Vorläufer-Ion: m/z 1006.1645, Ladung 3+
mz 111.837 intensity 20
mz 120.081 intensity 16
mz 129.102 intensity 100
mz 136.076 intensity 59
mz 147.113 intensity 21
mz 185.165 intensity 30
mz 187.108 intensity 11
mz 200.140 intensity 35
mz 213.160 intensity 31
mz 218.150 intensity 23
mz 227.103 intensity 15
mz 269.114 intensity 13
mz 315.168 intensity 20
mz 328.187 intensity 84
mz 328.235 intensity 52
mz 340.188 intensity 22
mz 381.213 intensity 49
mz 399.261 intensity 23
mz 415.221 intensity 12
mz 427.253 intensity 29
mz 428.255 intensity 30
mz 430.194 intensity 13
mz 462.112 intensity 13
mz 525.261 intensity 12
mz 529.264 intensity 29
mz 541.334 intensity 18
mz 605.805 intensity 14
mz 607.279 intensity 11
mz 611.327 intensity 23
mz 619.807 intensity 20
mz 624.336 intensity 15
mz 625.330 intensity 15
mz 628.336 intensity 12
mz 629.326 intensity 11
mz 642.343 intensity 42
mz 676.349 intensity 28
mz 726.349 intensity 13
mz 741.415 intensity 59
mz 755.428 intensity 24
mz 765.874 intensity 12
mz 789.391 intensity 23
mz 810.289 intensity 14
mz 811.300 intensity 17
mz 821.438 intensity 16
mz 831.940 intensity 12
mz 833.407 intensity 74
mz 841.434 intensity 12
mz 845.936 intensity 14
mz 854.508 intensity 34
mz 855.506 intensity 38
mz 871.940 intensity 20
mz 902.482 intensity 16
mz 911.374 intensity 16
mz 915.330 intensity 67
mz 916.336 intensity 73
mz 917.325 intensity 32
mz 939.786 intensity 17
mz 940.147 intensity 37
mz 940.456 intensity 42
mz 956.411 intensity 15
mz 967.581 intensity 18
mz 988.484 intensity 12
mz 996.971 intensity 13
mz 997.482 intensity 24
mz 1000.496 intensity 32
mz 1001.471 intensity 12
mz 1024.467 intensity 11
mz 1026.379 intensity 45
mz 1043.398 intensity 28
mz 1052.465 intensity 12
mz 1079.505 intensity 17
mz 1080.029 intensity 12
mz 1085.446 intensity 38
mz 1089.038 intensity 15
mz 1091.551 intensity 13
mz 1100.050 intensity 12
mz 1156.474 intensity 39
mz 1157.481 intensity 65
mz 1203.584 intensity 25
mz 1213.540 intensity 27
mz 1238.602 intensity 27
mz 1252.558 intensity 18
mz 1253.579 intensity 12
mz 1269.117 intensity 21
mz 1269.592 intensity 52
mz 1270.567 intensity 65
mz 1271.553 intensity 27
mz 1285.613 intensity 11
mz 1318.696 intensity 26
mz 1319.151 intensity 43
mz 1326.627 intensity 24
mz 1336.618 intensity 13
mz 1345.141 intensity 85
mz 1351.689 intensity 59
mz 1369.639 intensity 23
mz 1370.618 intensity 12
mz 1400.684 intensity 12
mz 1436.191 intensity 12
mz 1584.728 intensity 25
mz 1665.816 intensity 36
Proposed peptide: KAKPDATESYFLPELLKEDDDMVYAK (0.90)
Modified residues: none | Formula: C136H210N30O45S | Calculated monoisotopic mass: 3015.4787 Da | Intensity explained: 39% | Cleavages seen: 17 of 25 | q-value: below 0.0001 | From protein: NusB antitermination factor (Celly_0129, F0RG04) | Order not fixed by the main ion series: K1-A2, P4-E8, S9-Y10, P13-E14
Assigned peaks: F immonium 120.081, y1-18 129.102, Y immonium 136.076, y1 147.113, b2 200.140, y2 218.150, b3 328.235, internal LPE 340.188, y3 381.213, y10^2 607.279, y5 611.327, b11^2 619.807, b12^2 676.349, y6 726.349, b14^2 789.391, y14^2 833.407, b8 841.434, b15^2 845.936, b16^2 902.482, y24^3 939.786, y8 956.411, precursor-17^3 1000.496, y9 1085.446, b10 1091.551, b21^2 1203.584, y10 1213.540, b11 1238.602, b22^2 1269.117, y11 1326.627, y23-17^2 1336.618, y23^2 1345.141, b12 1351.689, y24-17^2 1400.684, y25-17^2 1436.191, y14 1665.816

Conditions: Organisms in this study: Cellulophaga lytica and Pseudosulfitobacter pseudonitzschiae. The sample: material: cells from agar colonies; medium: RMAR agar (1.2% agar). Proteolytic enzyme: trypsin. Note that the data were acquired on Orbitrap Exploris 480 with HCD fragmentation.